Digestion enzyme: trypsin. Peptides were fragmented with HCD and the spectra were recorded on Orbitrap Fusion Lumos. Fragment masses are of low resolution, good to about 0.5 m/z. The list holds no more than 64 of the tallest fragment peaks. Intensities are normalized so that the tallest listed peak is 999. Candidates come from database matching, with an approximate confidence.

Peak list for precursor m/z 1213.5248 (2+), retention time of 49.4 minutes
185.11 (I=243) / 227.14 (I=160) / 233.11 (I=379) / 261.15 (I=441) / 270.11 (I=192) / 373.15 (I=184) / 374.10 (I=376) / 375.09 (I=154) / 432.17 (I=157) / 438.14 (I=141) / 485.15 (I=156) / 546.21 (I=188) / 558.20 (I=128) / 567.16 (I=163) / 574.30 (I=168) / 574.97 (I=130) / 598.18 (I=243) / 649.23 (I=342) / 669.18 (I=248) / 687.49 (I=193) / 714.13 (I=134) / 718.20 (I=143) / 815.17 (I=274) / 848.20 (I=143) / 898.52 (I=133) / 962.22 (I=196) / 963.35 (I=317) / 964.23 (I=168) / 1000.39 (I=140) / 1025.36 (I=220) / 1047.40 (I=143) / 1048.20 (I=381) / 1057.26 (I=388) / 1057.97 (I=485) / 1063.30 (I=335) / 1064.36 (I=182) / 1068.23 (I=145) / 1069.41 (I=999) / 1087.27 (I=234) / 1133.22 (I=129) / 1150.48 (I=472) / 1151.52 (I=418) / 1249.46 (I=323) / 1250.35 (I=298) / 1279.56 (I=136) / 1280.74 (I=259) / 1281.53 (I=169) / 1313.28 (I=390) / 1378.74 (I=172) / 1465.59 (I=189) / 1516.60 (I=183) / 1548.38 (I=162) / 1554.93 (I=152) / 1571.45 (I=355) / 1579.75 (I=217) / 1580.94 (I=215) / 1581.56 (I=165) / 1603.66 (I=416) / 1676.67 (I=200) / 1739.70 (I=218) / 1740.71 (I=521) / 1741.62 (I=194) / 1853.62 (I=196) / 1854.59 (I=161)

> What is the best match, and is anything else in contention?
  LAEPYLC[Carbamidomethyl]DSQVSTFTM[Oxidation]EC[Carbamidomethyl]MK, 99%

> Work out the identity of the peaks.
1150.48 [y9], 1151.52 [y9 iso1], 1057.26 [y17^2+], 1063.30 [y8], 1249.46 [y10], 1250.35 [y10 iso1], 815.17 [y6], 669.18 [b6-H2O], 185.11 [b2], 1739.70 [y14], 1579.75 [y13], 1580.94 [y13 iso1], 962.22 [y7 or b8], 687.49 [b6], 546.21 [a5], 1064.36 [y8 iso1], 574.30 [b5], 567.16 [y4], 438.14 [y3], 714.13 [y5]